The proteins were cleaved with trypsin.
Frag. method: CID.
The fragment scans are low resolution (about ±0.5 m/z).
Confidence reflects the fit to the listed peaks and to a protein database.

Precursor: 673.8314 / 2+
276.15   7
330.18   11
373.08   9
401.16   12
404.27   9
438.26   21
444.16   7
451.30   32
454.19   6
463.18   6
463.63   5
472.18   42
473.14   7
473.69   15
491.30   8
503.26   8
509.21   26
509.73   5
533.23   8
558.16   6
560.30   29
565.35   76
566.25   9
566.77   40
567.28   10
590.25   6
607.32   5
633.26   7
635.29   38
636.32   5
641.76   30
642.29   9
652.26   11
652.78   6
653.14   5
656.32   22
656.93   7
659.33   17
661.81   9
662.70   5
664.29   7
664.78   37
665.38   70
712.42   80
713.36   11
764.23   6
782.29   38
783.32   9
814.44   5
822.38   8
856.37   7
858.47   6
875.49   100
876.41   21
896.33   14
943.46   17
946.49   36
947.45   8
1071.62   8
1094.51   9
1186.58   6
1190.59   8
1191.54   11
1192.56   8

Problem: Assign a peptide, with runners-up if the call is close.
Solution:
1) DVDAAYM[Oxidation]NK[TMTpro] (prob. 99%)

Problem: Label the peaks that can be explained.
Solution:
y1 451.30
y2 565.35
y3 712.42
y4 875.49
y4^2 438.26
y5 946.49
y5^2 473.69
y6^2 509.21
y7^2 566.77
b3 330.18
b4 401.16
b5 472.18
b6 635.29
b7 782.29
b8 896.33
y4-17 858.47
b5-18 454.19
b7-18 764.23
a5 444.16
prec-18^2 664.78
b5 M+1 473.14
y2 M+1 566.25
b6 M+1 636.32
y3 M+1 713.36
b7 M+1 783.32
y4 M+1 876.41
y5 M+1 947.45